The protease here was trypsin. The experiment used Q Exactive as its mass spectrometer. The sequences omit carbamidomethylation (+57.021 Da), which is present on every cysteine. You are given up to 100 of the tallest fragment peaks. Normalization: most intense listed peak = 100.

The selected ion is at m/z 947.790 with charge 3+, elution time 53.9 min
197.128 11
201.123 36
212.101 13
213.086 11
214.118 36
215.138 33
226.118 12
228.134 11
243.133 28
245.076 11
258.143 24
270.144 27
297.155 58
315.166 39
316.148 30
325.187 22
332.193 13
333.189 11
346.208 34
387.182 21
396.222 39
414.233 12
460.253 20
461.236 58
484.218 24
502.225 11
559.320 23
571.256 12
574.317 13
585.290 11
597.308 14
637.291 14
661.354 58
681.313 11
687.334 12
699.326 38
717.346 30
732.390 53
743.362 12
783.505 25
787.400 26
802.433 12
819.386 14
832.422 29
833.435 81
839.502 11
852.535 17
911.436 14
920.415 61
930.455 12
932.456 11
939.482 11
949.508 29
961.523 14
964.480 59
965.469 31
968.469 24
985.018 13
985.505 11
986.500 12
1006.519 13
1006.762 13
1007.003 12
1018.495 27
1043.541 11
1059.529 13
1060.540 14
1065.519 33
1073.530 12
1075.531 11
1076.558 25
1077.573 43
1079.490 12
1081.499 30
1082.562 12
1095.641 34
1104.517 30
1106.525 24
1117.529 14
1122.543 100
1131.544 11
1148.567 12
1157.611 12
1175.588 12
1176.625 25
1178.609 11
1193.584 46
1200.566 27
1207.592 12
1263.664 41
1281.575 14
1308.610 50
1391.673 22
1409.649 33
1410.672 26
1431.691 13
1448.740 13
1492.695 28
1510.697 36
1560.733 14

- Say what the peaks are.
  y3 = 346.21; y4 = 461.24; y5 = 574.32; y6 = 661.35; y7 = 732.39; y8 = 833.44; y9 = 964.48; y10 = 1065.52; y11 = 1122.54; y12 = 1193.58; y13 = 1308.61; y14 = 1409.65; y15 = 1510.70; y22²⁺ = 1106.53; b3 = 214.12; b4 = 315.17; b5 = 414.23; b8 = 717.35; b12 = 1117.53; y2-NH3 = 258.14; y11-H2O = 1104.52; y12-H2O = 1175.59; y14-H2O = 1391.67; y15-H2O = 1492.70; b4-H2O = 297.16; b5-H2O = 396.22; b8-H2O = 699.33; b11-H2O = 968.47; b13-H2O = 1200.57; int(TI-H2O) = 197.13; int(TV) = 201.12; int(TI) = 215.14; int(PAT) = 270.14; int(TVD) = 316.15

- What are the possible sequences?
  AAATVDTSPATMTITTDAGTMTASLDAQK
Confidence: secure, 99%